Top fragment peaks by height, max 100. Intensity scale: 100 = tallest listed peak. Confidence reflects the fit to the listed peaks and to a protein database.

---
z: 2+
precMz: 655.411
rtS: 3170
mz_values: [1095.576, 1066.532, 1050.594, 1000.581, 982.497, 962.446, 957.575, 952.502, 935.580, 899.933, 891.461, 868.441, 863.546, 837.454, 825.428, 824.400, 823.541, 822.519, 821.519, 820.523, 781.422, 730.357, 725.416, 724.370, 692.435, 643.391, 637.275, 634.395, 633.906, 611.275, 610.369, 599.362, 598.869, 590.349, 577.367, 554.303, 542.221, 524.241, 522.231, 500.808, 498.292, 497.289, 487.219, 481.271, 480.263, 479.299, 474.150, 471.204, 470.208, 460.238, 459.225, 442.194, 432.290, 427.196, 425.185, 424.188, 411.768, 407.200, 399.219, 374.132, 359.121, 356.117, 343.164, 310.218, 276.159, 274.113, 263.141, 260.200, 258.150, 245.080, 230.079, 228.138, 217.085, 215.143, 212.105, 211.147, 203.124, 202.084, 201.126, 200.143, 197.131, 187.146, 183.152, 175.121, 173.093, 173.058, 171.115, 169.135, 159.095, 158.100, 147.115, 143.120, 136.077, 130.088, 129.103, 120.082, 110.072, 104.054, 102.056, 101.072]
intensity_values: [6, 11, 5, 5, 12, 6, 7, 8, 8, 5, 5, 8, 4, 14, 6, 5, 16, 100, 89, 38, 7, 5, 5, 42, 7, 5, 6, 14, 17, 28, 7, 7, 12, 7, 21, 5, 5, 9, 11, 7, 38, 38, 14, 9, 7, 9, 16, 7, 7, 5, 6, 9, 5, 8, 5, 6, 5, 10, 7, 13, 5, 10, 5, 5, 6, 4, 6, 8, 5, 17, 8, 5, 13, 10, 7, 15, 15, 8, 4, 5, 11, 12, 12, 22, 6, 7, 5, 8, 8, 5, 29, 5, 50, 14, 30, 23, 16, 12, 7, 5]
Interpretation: IPVHK[+43.0058]FITALK
Reliability: 40%
Close rivals: nothing close
Measured neutral mass: 1308.807 Da
Annotated peaks:
- 110.072: immonium H
- 120.082: immonium F
- 129.103: y1-H2O
- 130.088: y1-NH3
- 147.115: y1
- 183.152: a2
- 211.147: b2
- 260.200: y2
- 310.218: b3
- 432.290: y4
- 500.808: y8^2
- 590.349: y10-NH3^2
- 598.869: y10^2
- 863.546: y7

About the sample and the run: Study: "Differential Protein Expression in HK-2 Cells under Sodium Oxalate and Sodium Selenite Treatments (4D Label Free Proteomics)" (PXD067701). The material is from Homo sapiens. Proteins were cut into peptides with trypsin. The peptide ions were fragmented by HCD; the mass spectrometer was Q Exactive.